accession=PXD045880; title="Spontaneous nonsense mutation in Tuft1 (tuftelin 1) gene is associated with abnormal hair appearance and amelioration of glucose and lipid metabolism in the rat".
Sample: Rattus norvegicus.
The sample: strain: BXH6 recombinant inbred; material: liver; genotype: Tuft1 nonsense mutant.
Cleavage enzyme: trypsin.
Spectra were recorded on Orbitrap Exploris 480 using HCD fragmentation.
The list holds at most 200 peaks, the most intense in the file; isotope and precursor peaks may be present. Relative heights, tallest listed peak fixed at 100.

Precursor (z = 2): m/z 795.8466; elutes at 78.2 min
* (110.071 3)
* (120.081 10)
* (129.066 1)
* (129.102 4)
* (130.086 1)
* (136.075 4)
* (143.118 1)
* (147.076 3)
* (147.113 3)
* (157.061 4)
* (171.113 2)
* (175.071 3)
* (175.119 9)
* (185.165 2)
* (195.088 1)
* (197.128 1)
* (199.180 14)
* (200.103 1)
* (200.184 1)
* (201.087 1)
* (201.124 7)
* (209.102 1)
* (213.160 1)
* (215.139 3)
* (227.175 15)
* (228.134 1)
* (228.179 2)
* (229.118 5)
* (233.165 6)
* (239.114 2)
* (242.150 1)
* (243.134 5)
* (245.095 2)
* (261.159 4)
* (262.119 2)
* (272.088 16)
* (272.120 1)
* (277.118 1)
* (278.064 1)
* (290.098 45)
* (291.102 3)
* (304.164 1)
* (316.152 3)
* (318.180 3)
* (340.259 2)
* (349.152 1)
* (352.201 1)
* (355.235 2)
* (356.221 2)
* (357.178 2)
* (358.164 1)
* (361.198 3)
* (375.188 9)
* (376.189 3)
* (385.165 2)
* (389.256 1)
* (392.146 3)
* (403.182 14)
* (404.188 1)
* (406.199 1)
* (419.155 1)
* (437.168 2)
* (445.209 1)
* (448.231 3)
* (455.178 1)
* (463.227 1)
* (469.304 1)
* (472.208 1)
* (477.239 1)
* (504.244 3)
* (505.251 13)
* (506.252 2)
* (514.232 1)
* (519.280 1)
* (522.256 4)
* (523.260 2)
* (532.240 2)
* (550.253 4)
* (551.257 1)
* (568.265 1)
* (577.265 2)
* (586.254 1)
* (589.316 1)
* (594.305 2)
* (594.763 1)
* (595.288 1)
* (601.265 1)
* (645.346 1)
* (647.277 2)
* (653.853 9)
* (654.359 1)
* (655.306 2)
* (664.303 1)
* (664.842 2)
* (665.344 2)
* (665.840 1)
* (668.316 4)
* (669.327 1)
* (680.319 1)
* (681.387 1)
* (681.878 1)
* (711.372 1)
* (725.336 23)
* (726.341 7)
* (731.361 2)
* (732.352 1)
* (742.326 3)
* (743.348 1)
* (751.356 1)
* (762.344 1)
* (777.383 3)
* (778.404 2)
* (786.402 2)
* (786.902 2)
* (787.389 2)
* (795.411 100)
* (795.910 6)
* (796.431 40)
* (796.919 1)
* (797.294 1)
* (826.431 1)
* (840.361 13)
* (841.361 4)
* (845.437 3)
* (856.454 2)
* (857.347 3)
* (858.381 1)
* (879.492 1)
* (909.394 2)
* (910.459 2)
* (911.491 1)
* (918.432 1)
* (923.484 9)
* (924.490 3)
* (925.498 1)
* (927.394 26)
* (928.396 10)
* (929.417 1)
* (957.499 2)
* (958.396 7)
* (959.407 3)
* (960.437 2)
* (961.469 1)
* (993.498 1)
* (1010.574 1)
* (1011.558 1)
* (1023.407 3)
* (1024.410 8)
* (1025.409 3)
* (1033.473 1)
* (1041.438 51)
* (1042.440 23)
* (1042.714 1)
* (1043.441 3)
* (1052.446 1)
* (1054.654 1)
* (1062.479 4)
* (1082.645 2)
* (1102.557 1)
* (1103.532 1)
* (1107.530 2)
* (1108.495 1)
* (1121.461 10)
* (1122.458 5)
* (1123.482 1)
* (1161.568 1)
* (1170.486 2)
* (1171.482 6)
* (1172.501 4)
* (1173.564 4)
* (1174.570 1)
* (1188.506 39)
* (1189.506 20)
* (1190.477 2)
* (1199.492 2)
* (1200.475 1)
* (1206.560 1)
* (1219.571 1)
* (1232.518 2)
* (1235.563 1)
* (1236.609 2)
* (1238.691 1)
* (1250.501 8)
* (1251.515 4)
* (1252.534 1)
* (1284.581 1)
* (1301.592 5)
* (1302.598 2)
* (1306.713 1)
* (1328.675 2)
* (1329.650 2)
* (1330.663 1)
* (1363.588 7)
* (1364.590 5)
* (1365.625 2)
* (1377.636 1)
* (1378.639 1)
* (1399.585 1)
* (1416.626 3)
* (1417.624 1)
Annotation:
y1 +R 175.12
y2 +W 361.20
y3 +S 448.23
y4 +G 505.25
y5 +Y 668.32
y6 +G 725.34
y7 +D 840.36
y8 +S 927.39
y9 +N 1041.44
y10 +F 1188.51
y10 2+ 594.76
y11 +L 1301.59
y12 +D 1416.63
b2 +SS 175.07
b3 +D 290.10
b4 +L 403.18
b5 +F 550.25
y9-NH3 1024.41
y10-H2O 1170.49
y10-NH3 1171.48
y12-NH3 1399.59
b2-H2O 157.06
b3-H2O 272.09
b5-H2O 532.24
a2 147.08
a4 375.19
a5 522.26
internal DL-CO 201.12
internal DL 229.12
internal LF-CO 233.17
internal LF 261.16
internal FN 262.12
internal SDL 316.15
internal FNS 349.15
internal DLF 376.19
immonium F 120.08
immonium Y 136.08
b3 isotope 291.10
b4 isotope 404.19
y4 isotope 506.25
a5 isotope 523.26
b5 isotope 551.26
y6 isotope 726.34
y7 isotope 841.36
y8 isotope 928.40
y9-NH3 isotope 1025.41
y9 isotope 1042.44
y9 2nd isotope 1043.44
y10 isotope 1189.51
y11 isotope 1302.60
y12 isotope 1417.62
Likeliest peptide: SSDLFNSDGYGSWR, 99%
Modifications: none; Formula: C69H95N19O25; Share of listed intensity explained: 50%; Bond coverage: 12 of 13; Protein match: C3 and PZP-like, alpha-2-macroglobulin domain containing 8 (Mug6, A0A8I6AG69); Position in protein: 695-708; Neutral mass: 1589.679 Da